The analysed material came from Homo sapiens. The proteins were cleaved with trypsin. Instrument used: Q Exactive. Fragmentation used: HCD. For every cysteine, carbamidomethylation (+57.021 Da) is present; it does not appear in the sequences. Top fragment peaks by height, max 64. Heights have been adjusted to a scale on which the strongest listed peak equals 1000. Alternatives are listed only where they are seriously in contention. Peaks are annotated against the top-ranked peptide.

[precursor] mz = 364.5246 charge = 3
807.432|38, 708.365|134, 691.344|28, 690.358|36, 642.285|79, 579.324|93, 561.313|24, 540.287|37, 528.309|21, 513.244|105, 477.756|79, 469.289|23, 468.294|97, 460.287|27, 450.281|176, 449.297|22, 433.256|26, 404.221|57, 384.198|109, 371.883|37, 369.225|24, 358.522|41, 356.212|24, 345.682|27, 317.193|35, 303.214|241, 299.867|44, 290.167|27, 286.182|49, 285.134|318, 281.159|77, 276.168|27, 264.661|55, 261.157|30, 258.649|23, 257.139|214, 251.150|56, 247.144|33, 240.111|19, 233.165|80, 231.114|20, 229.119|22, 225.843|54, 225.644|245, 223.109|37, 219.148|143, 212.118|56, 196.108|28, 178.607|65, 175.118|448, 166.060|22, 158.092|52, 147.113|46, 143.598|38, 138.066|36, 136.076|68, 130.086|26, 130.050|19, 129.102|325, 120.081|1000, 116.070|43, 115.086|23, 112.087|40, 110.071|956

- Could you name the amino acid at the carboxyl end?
  R (arginine).

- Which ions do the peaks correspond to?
  y1+ at 175.118; y2+ at 303.214; y3+ at 450.281; y3++ at 225.644; y4+ at 579.324; y4++ at 290.167; y5+ at 708.365; y6+ at 807.432; y6++ at 404.221; y7++ at 477.756; b2+ at 285.134; b3+ at 384.198; b4+ at 513.244; b5+ at 642.285; y1-NH3+ at 158.092; y2-NH3++ at 143.598; y3-NH3+ at 433.256; y4-H2O+ at 561.313; y4-H2O++ at 281.159; y5-H2O+ at 690.358; y5-NH3+ at 691.344; y5-H2O++ at 345.682; a2+ at 257.139; p-H2O+++ at 358.522; int. FV-CO at 219.148; int. VE at 229.119; int. FV at 247.144; int. FK at 276.168; imm(H) at 110.071; imm(R-NH3) at 112.087; imm(F) at 120.081

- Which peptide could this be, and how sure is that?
  HFVEEFKR
Estimated confidence: 99%

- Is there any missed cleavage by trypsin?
  The missed-cleavage count is 1, with no cut after K7.